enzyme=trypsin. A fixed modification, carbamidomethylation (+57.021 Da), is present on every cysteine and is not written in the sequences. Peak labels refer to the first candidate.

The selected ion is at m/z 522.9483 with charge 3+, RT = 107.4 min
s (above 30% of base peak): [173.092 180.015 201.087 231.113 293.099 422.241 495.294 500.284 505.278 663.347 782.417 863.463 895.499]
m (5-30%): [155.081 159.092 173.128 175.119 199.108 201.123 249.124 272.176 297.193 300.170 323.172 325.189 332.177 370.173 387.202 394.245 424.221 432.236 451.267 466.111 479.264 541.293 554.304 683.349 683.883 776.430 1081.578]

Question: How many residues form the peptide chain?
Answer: Residues: 13.

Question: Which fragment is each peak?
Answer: 175.119: y1 +R | 554.304: y4 +EIH | 683.349: y5 +E | 782.417: y6 +V | 895.499: y7 +L | 1081.578: y8 +W | 541.293: y8^2 | 683.883: y11^2 +ATI | 201.087: b2 +AE | 173.092: a2 | 159.092: imm. W

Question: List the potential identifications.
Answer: AEATIWLVEEIHR (99%)

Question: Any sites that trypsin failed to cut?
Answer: No.